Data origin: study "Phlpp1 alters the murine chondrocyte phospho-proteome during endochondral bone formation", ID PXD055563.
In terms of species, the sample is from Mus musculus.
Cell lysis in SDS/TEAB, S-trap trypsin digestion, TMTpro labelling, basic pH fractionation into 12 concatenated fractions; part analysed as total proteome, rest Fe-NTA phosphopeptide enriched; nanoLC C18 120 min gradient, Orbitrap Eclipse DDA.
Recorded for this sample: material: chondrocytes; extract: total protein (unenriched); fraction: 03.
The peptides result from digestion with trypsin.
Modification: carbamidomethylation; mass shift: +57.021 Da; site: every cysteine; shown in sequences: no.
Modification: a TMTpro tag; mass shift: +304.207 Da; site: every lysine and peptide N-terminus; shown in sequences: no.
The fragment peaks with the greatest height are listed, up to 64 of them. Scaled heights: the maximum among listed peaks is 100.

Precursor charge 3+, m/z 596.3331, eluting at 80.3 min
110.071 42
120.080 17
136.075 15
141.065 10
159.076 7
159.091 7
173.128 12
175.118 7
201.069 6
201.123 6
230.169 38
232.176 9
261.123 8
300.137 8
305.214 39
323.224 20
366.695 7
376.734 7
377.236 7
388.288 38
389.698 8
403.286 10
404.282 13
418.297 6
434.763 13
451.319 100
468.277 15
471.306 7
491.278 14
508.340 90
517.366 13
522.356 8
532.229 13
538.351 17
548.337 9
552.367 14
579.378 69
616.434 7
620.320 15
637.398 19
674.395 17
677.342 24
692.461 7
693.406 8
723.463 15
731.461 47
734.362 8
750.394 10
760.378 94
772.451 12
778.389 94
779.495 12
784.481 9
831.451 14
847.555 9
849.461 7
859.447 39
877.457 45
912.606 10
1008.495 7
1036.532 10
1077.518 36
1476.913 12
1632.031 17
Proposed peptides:
* GEEGTVMSLAGK	99%
PTMs: only the fixed ones
Theoretical neutral mass: 1785.9792 Da
Share of listed intensity explained: 55%
Source protein: Mitochondrial import receptor subunit TOM40 homolog (Tomm40, Q9QYA2)
Taxon: Mus musculus
Termini: one end was not made by the enzyme
Peak annotations: [(451.32, "y1"), (760.38, "b5-H2O"), (778.39, "b5"), (508.34, "y2"), (579.38, "y3"), (877.46, "b6"), (859.45, "b6-H2O"), (305.21, "intact tag"), (1077.52, "b8-H2O"), (677.34, "b4"), (620.32, "b3"), (491.28, "b2"), (173.13, "internal TV-CO"), (779.50, "y5"), (141.07, "internal GT-H2O"), (750.39, "a5"), (849.46, "a6"), (692.46, "y4"), (1008.50, "b7"), (159.08, "internal GT"), (201.12, "internal TV")]